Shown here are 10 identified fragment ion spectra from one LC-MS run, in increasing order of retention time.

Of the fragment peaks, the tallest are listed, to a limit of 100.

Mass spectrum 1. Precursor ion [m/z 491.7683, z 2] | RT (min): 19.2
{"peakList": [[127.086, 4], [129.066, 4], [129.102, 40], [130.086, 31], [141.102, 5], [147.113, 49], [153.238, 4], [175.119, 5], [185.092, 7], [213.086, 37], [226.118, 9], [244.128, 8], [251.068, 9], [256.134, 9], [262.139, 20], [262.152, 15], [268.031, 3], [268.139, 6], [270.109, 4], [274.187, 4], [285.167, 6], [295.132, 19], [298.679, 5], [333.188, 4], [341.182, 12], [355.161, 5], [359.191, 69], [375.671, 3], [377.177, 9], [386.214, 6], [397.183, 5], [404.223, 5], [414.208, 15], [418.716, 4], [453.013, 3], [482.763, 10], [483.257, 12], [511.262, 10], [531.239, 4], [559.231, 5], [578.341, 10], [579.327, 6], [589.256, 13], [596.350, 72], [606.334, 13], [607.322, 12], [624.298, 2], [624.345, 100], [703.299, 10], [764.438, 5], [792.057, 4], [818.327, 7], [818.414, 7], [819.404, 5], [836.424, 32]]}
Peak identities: y1-H2O at 129.102, y1-NH3 at 130.086, y1 at 147.113, internal PD-CO at 185.092, internal PD at 213.086, y2-H2O at 244.128, b4 2+ at 256.134, y2 at 262.139, b2-NH3 at 268.139, b2 at 285.167, y3-H2O at 341.182, y3 at 359.191, a3 at 386.214, b3-NH3 at 397.183, b3 at 414.208, b7 2+ at 418.716, precursor-H2O 2+ at 482.763, precursor-NH3 2+ at 483.257, b4 at 511.262, a5 at 596.350, b5-H2O at 606.334, b5-NH3 at 607.322, b5 at 624.345, b7-H2O at 818.414, b7-NH3 at 819.404, b7 at 836.424
Candidates, best first:
1. QREPLPDK, 99%
Cleavages seen: 6 of 7; Measured neutral mass: 981.522 Da

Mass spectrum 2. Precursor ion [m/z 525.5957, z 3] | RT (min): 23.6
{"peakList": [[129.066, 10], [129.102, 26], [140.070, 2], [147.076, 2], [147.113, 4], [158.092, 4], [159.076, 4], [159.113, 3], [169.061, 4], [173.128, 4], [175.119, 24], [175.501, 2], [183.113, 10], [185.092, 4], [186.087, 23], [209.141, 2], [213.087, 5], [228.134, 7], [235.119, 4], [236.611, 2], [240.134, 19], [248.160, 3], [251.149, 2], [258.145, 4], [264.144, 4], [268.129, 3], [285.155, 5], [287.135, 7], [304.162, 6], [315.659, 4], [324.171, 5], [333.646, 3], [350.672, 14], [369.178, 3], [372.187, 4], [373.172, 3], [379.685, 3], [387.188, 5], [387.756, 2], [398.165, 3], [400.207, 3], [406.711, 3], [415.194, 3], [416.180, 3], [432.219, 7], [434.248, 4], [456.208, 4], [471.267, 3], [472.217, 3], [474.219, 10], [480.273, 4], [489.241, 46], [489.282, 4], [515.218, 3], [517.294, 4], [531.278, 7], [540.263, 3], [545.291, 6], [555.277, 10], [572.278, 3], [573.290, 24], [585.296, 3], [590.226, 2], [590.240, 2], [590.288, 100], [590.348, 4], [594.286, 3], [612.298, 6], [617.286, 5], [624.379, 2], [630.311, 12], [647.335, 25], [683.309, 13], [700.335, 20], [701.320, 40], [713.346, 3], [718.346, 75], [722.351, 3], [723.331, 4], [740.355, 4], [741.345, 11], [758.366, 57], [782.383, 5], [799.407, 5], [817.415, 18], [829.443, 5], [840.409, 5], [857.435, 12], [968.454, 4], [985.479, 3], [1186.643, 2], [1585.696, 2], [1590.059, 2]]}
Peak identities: y1-NH3 at 158.092, internal TG at 159.076, y1 at 175.119, b3-H2O 2+ at 185.092, internal GQ at 186.087, internal QV at 228.134, y4-NH3 2+ at 236.611, b2-H2O at 240.134, b2 at 258.145, internal VGQ at 285.155, y2-NH3 at 287.135, y2 at 304.162, b6 2+ at 315.659, y6-H2O 2+ at 350.672, b3-H2O at 369.178, internal SVGQ at 372.187, internal ESVG at 373.172, b7 2+ at 379.685, b3 at 387.188, y7-H2O 2+ at 400.207, y3-NH3 at 415.194, internal TGQE at 416.180, y3 at 432.219, b4-H2O at 456.208, y4-NH3 at 472.217, b4 at 474.219, y4 at 489.241, a5 at 545.291, b5-H2O at 555.277, b11 2+ at 572.278, b5 at 573.290, y5 at 590.288, b6-H2O at 612.298, b6 at 630.311, y6-H2O at 700.335, y6-NH3 at 701.320, y6 at 718.346, b7-H2O at 740.355, b7-NH3 at 741.345, b7 at 758.366, y7-H2O at 799.407, y7 at 817.415, a8 at 829.443, b8-NH3 at 840.409, b8 at 857.435
Candidates, best first:
1. KEESVGQVQTGQER, 99%
Cleavages seen: 12 of 13; Organism: Marchantia polymorpha; Measured neutral mass: 1573.765 Da

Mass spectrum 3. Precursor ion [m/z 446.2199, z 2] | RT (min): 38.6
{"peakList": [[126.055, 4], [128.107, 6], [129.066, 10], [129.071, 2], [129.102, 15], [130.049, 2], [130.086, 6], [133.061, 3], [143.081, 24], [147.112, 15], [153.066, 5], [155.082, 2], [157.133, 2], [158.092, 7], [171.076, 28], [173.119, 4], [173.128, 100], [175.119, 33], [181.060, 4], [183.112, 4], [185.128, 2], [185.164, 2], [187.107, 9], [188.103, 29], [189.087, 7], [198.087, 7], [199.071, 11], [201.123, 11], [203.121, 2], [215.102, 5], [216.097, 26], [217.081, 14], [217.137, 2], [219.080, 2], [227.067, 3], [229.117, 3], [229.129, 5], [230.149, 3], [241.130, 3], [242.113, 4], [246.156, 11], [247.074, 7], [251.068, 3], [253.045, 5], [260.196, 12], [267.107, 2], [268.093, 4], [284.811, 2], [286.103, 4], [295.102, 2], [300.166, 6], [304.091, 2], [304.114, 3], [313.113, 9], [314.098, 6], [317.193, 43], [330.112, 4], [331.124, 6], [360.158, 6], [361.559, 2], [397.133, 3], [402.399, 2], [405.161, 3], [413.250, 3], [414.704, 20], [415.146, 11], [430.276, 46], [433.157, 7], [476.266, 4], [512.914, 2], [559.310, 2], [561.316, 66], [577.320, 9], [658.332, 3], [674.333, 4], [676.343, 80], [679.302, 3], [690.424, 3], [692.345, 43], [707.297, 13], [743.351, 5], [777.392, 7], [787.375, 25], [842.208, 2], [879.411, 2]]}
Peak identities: internal AA at 143.081, internal LA-CO at 157.133, y1-NH3 at 158.092, y1 at 175.119, internal LA at 185.128, a2 at 188.103, internal TD-CO at 189.087, b2-H2O at 198.087, b2-NH3 at 199.071, b2 at 216.097, internal TD at 217.081, internal DM-CO at 219.080, y2-NH3 at 229.129, y2 at 246.156, internal DM at 247.074, y3-NH3 at 300.166, b3-H2O at 313.113, b3-NH3 at 314.098, y3 at 317.193, b3 at 331.124, internal DML at 360.158, y4-NH3 at 413.250, y4 at 430.276, y5 at 561.316, y6-H2O at 658.332, y6 at 676.343, y7 at 777.392
Candidates, best first:
1. NTDMLAAR, 99%
Cleavages seen: 7 of 7; Measured neutral mass: 890.425 Da

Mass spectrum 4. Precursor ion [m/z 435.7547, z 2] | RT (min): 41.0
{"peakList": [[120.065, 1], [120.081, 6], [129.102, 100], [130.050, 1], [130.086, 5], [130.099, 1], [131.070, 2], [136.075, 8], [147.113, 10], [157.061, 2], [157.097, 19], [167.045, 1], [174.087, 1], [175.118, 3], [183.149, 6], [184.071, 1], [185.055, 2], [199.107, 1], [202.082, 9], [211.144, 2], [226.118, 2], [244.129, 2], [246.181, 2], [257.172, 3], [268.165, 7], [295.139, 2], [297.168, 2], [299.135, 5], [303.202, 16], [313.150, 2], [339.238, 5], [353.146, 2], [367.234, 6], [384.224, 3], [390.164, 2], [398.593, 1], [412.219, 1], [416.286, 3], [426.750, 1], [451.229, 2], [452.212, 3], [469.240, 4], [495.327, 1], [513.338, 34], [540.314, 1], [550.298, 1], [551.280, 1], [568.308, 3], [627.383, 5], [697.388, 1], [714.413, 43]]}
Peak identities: a2 at 129.102, y1-NH3 at 130.086, y1 at 147.113, b2 at 157.097, internal SN-CO at 174.087, internal PI-CO at 183.149, internal SN-H2O at 184.071, internal SN at 202.082, internal PI at 211.144, b3-H2O at 226.118, b3 at 244.129, y2 at 246.181, y5 2+ at 257.172, internal PIG at 268.165, internal SNP at 299.135, y3 at 303.202, internal PIGV at 367.234, internal SNPI at 412.219, y4 at 416.286, precursor-H2O 2+ at 426.750, y5 at 513.338, a6 at 540.314, b6-H2O at 550.298, b6-NH3 at 551.280, b6 at 568.308, y6 at 627.383, y7-NH3 at 697.388, y7 at 714.413
Candidates, best first:
1. GVSNPIGVK, 99%
Cleavages seen: 7 of 8; Organism: Marchantia polymorpha; Measured neutral mass: 869.495 Da

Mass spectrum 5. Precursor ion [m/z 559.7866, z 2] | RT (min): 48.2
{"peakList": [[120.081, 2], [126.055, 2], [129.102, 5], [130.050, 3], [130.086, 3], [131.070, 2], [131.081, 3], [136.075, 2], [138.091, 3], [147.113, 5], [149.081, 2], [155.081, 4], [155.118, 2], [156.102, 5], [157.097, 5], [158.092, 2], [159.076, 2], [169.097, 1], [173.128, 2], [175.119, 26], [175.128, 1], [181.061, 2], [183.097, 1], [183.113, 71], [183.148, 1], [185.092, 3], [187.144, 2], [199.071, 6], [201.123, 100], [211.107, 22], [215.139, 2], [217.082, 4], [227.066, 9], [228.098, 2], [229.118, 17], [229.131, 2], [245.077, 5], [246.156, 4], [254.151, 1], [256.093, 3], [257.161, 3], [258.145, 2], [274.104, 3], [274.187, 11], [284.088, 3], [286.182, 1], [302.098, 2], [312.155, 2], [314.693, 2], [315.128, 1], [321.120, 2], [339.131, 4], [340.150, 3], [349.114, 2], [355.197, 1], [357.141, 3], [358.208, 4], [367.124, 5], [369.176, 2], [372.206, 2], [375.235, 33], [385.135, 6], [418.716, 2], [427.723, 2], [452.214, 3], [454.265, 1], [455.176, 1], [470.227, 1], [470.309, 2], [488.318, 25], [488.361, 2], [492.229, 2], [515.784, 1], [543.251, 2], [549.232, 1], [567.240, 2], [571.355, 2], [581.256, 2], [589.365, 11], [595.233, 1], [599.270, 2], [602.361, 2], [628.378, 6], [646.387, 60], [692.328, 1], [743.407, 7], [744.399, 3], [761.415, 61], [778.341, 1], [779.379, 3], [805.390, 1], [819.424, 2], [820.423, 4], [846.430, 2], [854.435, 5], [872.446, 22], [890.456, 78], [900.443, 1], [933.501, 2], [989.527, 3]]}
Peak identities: internal GT-CO at 131.081, y1-NH3 at 158.092, internal GT at 159.076, y1 at 175.119, internal TL-CO at 187.144, a2 at 201.123, b2-H2O at 211.107, internal TL at 215.139, internal ED-CO at 217.082, internal ED-H2O at 227.066, b2 at 229.118, internal ED at 245.077, internal DGT-H2O at 256.093, y2-NH3 at 257.161, internal DGT at 274.104, y2 at 274.187, internal EDG-H2O at 284.088, y5-H2O 2+ at 286.182, internal EDG at 302.098, y6-H2O 2+ at 314.693, b3-H2O at 340.150, y3-NH3 at 358.208, y7-H2O 2+ at 372.206, y3 at 375.235, b4-H2O at 455.176, y4-H2O at 470.309, y4 at 488.318, y5-H2O at 571.355, y5 at 589.365, y6-H2O at 628.378, y6 at 646.387, y7-H2O at 743.407, y7 at 761.415, y8-H2O at 872.446, y8 at 890.456, y9 at 989.527
Candidates, best first:
1. EVEDGTLTVR, 99%
Cleavages seen: 9 of 9; Measured neutral mass: 1117.559 Da

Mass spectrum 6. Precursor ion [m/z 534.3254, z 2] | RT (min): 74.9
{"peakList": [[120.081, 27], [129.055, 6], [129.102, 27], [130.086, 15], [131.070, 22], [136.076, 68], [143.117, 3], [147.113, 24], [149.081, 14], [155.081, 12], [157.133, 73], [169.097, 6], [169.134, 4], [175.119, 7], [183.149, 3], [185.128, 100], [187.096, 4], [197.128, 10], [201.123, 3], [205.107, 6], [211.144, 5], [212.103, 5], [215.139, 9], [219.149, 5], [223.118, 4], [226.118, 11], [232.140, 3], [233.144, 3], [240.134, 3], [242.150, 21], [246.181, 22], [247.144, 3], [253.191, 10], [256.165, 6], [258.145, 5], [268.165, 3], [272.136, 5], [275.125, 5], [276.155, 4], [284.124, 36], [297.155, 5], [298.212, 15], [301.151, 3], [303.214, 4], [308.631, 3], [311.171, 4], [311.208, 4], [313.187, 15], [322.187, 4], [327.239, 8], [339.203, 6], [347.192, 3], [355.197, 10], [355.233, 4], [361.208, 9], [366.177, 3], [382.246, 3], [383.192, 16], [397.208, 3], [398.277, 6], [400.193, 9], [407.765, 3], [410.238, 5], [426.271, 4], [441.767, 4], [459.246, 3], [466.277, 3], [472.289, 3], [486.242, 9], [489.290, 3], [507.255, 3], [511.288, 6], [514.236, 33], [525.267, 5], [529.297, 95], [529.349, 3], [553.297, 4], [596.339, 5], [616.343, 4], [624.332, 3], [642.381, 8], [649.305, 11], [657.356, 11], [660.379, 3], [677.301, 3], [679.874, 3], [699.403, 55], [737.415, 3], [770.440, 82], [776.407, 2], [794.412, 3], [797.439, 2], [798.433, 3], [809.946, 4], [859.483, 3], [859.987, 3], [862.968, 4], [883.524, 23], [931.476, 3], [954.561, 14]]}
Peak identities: y1-H2O at 129.102, y1-NH3 at 130.086, y1 at 147.113, a2 at 157.133, internal PA at 169.097, internal LP-CO at 183.149, b2 at 185.128, internal LP at 211.144, internal IAG at 242.150, y2 at 246.181, internal AIA at 256.165, internal GLP at 268.165, internal PAD at 284.124, b3 at 298.212, internal AIAG at 313.187, internal AGLP at 339.203, internal IAGL at 355.233, y3 at 361.208, internal PADV at 383.192, internal LPAD at 397.208, a5 at 398.277, b5 at 426.271, y5-H2O at 511.288, y5 at 529.297, y6 at 642.381, y7 at 699.403, y8 at 770.440, y9 at 883.524, y10 at 954.561
Candidates, best first:
1. IAIAGLPADVK, 99%
Cleavages seen: 9 of 10; Measured neutral mass: 1066.636 Da
Probably co-isolated: RDQNYPGAIAIHHPNVAEK [z=4] - b2 at 272.136, y2 at 276.155, y3 at 347.192, b3 at 400.193, b4 at 514.236, y6 at 657.356, b5 at 677.301, y7 at 794.412, y8 at 931.476

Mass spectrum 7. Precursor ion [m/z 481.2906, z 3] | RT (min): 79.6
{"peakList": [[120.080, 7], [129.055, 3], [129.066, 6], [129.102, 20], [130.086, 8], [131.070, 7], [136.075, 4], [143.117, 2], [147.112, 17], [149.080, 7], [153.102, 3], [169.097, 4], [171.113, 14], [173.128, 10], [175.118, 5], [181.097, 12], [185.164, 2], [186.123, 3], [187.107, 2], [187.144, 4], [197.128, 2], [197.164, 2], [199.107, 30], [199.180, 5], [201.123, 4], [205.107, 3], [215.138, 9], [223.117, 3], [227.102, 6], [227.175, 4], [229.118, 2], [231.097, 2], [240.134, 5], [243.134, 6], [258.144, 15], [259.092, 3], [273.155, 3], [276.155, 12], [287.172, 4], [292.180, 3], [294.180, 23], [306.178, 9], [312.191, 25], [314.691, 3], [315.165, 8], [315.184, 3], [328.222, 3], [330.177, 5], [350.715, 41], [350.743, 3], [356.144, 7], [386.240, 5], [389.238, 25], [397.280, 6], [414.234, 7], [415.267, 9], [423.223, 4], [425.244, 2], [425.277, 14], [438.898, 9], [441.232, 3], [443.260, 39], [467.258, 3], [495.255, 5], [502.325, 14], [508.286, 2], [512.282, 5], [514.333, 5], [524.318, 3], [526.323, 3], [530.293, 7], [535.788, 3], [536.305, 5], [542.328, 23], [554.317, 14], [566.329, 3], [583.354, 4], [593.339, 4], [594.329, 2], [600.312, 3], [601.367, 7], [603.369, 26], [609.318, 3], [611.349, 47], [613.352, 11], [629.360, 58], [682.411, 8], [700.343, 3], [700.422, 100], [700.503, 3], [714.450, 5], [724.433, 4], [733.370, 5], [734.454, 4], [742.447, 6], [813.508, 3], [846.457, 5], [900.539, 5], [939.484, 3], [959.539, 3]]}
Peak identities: y1-H2O at 129.102, y1-NH3 at 130.086, internal GL-CO at 143.117, y1 at 147.112, b2-NH3 at 169.097, internal GL at 171.113, internal SI-CO at 173.128, internal PT-H2O at 181.097, b2 at 186.123, internal VS at 187.107, internal TI-CO at 187.144, internal TI-H2O at 197.128, internal PT at 199.107, internal IL-CO at 199.180, internal SI at 201.123, internal TI at 215.138, internal IL at 227.175, internal LE at 243.134, y2-H2O at 258.144, b3 at 273.155, y2 at 276.155, internal IPT-H2O at 294.180, b7-H2O 2+ at 306.178, internal IPT at 312.191, internal GSGL at 315.165, b7 2+ at 315.184, internal TIL at 328.222, b4 at 330.177, y6 2+ at 350.715, y3 at 389.238, a5 at 415.267, internal IPTI at 425.277, b5 at 443.260, y4 at 502.325, a6 at 514.333, b6-H2O at 524.318, b6 at 542.328, internal PTILE at 554.317, a7 at 601.367, y5 at 603.369, b7-H2O at 611.349, b7 at 629.360, y6-H2O at 682.411, y6 at 700.422, a8 at 714.450, b8-H2O at 724.433, b8 at 742.447, y7 at 813.508, y8 at 900.539
Candidates, best first:
1. KGSGLVSIPTILEK, 99%
Cleavages seen: 12 of 13; Organism: Marchantia polymorpha; Measured neutral mass: 1440.850 Da

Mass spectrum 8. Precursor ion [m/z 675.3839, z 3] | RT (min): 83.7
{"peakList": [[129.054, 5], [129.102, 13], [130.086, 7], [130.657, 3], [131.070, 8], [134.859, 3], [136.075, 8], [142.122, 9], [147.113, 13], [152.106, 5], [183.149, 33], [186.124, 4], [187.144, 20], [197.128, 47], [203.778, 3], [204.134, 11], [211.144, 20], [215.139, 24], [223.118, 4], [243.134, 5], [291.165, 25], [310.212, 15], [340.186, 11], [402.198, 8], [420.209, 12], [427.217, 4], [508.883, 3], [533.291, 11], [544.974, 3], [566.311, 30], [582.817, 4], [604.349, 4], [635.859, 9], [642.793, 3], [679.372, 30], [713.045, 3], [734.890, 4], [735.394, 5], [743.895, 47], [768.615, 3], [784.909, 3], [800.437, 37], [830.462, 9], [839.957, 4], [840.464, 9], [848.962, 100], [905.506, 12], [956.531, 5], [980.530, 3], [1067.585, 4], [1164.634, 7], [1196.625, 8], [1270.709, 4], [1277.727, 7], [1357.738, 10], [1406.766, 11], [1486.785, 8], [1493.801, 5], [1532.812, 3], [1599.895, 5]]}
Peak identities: y1-H2O at 129.102, y1-NH3 at 130.086, y1 at 147.113, internal LP-CO at 183.149, y2-H2O at 186.124, a2 at 187.144, b2-H2O at 197.128, y2 at 204.134, internal LP at 211.144, b2 at 215.139, internal LE at 243.134, y3 at 291.165, b3-H2O at 310.212, internal PLE at 340.186, y4-H2O at 402.198, y4 at 420.209, internal PLES at 427.217, y5 at 533.291, y16 3+ at 566.311, y12 2+ at 635.859, y13 2+ at 679.372, y14-H2O 2+ at 734.890, y14-H2O 2+ M+1 at 735.394, y14 2+ at 743.895, y15 2+ at 800.437, y8 at 830.462, y16-H2O 2+ at 839.957, y16 2+ at 848.962, y17 2+ at 905.506, y12 at 1270.709, y13 at 1357.738, y14 at 1486.785
Candidates, best first:
1. LTLPLESGQVRPTVLESGK, 99%
Cleavages seen: 12 of 18; Measured neutral mass: 2023.130 Da

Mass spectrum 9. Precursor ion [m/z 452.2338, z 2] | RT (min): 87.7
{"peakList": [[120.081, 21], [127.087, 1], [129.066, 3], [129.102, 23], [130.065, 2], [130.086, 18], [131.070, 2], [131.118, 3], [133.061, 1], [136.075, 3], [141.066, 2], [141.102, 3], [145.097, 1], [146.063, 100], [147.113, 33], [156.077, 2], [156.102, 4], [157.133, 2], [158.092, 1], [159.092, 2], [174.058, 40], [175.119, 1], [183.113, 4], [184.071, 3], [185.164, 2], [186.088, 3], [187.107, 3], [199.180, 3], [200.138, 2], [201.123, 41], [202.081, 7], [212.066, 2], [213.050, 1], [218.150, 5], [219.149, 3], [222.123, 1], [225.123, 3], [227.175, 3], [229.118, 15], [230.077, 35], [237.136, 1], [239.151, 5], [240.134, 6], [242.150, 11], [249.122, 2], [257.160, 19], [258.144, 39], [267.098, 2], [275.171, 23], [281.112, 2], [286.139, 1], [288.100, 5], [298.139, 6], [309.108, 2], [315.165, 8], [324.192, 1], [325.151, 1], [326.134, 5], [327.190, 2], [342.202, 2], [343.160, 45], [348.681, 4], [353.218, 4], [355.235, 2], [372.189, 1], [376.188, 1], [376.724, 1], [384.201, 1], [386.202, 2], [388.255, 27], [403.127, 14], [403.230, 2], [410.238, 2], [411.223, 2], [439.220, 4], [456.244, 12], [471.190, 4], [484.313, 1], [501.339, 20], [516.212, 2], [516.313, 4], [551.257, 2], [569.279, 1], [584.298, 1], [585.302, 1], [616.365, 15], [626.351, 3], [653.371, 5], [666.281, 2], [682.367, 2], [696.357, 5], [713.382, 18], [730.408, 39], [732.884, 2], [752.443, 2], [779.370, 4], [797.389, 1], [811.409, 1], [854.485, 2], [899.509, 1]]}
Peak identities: y1-H2O at 129.102, y1-NH3 at 130.086, a1 at 146.063, y1 at 147.113, b1 at 174.058, internal LL-CO at 199.180, internal DL-CO at 201.123, internal ND-CO at 202.081, internal LL at 227.175, internal DL at 229.118, internal ND at 230.077, internal LQ at 242.150, y2-H2O at 257.160, y2-NH3 at 258.144, y2 at 275.171, b2 at 288.100, internal DLL at 342.202, internal NDL at 343.160, internal LLQ at 355.235, y3 at 388.255, b3 at 403.127, internal NDLL at 456.244, y4-NH3 at 484.313, y4 at 501.339, b4 at 516.212, y5 at 616.365, y6-NH3 at 713.382, y6 at 730.408
Candidates, best first:
1. [Acetyl]-MNDLLQK, 99%
Cleavages seen: 6 of 6; Measured neutral mass: 902.453 Da

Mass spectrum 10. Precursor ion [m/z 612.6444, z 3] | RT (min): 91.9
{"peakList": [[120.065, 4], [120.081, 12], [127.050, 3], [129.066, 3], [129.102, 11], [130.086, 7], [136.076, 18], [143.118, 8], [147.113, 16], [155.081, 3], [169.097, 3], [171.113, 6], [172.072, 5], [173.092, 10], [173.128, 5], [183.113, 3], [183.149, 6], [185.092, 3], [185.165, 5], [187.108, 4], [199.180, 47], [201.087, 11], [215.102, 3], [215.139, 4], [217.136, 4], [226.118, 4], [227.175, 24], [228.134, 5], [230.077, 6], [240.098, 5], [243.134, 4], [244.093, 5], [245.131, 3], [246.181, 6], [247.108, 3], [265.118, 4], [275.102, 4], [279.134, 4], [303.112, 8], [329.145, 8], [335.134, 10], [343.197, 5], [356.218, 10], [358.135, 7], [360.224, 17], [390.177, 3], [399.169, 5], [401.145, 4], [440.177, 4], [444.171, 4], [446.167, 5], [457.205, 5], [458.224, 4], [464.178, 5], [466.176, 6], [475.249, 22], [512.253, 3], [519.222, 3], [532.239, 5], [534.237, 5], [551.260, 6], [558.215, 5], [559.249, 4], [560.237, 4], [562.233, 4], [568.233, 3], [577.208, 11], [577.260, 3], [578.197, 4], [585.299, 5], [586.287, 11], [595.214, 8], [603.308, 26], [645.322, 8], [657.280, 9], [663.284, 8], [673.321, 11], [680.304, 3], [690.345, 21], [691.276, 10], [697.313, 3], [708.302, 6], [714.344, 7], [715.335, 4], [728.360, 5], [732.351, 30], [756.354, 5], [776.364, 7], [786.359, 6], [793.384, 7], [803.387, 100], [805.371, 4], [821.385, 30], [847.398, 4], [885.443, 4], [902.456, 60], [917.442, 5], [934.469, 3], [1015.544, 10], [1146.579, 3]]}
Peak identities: y1-H2O at 129.102, y1-NH3 at 130.086, Imm-Y at 136.076, internal VA-CO at 143.118, y1 at 147.113, internal VA at 171.113, internal GN at 172.072, internal AE-CO at 173.092, a2 at 199.180, internal AE at 201.087, internal LE-CO at 215.139, internal ML-CO at 217.136, b2 at 227.175, internal DN at 230.077, internal LE at 243.134, internal QD at 244.093, internal ML at 245.131, y2 at 246.181, internal GNM at 303.112, internal AEQ at 329.145, internal YGN at 335.134, y3-NH3 at 343.197, b3 at 356.218, internal QDN at 358.135, y3 at 360.224, internal AEQD at 444.171, internal QDNV at 457.205, y4-NH3 at 458.224, internal EYGN at 464.178, internal YGNM at 466.176, y4 at 475.249, y5-H2O at 585.299, y5-NH3 at 586.287, y5 at 603.308, b6-NH3 at 673.321, b6 at 690.345, y6-H2O at 714.344, y6 at 732.351, y7-NH3 at 786.359, y7 at 803.387, b7 at 821.385, y8 at 902.456, b8-NH3 at 917.442, b8 at 934.469, y9 at 1015.544, y10 at 1146.579
Candidates, best first:
1. LLEYGNMLVAEQDNVK, 99%
Cleavages seen: 12 of 15; Measured neutral mass: 1834.911 Da

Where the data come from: Biological source: Marchantia polymorpha. Proteolytic enzyme: trypsin. Instrument: Orbitrap Exploris 480 (fragmentation by HCD).